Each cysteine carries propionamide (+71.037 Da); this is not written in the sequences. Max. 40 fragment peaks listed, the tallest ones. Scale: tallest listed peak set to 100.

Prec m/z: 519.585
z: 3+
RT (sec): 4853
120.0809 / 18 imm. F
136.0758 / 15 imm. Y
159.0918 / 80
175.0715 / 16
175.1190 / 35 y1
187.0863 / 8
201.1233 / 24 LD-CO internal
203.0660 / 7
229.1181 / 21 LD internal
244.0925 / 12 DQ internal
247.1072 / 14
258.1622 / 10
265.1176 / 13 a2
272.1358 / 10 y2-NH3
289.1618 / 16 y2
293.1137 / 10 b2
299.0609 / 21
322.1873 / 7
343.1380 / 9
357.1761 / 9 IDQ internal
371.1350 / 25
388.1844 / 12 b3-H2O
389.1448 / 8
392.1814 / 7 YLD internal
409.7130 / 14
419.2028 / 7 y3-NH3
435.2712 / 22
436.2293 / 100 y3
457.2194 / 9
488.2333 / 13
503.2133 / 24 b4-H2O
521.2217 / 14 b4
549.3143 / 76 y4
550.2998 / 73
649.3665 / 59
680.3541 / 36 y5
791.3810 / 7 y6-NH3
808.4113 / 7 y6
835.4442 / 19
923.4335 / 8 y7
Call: EYLDIDQMIFNR (99%)
PTMs: none
Intensity explained: 54%
Cleavages seen: 9 of 11
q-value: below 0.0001
Measured neutral mass: 1555.733 Da
Residues whose order the peaks leave open: E1-Y2, L3-D4
Another precursor seems to contribute: DSWVDIFR, charge 2, m/z 519.26; its peaks: b2 203.0660, y2 322.1873, b3 389.1448, y3 435.2712, y4 550.2998, y5 649.3665, y6 835.4442

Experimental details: This one is from Bos taurus. Recorded for this sample: strain: German Holstein; material: kidney cortex and medulla; medium: total mixed ration, 15% crude protein. The enzyme used for digestion was trypsin. Mass spectrometer used: Q Exactive HF.